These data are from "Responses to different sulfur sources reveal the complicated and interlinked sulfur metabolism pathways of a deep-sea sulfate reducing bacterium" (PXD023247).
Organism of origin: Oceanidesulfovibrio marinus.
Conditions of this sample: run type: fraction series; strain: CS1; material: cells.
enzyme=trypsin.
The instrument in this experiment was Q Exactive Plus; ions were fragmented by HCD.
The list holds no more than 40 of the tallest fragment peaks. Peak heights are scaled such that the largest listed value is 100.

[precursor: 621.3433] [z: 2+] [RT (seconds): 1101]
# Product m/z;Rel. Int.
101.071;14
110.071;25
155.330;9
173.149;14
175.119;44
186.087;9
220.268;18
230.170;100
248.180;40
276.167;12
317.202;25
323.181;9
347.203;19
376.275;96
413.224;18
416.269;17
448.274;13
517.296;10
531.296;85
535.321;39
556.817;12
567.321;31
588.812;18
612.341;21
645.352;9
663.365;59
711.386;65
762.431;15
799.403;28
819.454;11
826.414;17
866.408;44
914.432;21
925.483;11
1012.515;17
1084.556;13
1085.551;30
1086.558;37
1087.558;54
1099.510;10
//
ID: [+229.1629]-SVDGYDK[+229.1629], 90%
Error: +1.2 ppm; Explained intensity: 42%; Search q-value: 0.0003; Source protein: Sulfurtransferase TusA family protein (DQK91_16360, A0A6P1ZDI1); Position in protein: 71-77; Taxon: Oceanidesulfovibrio marinus; Neutral mass: 1240.672 Da; Residues whose order the peaks leave open: G4-D6
Ion assignments: 376.275 y1 | 711.386 y4 | 826.414 y5 | 925.483 y6 | 317.202 b1 | 416.269 b2 | 531.296 b3 | 866.408 b6 | 612.341 p-H2O^2 | 230.170 intact tag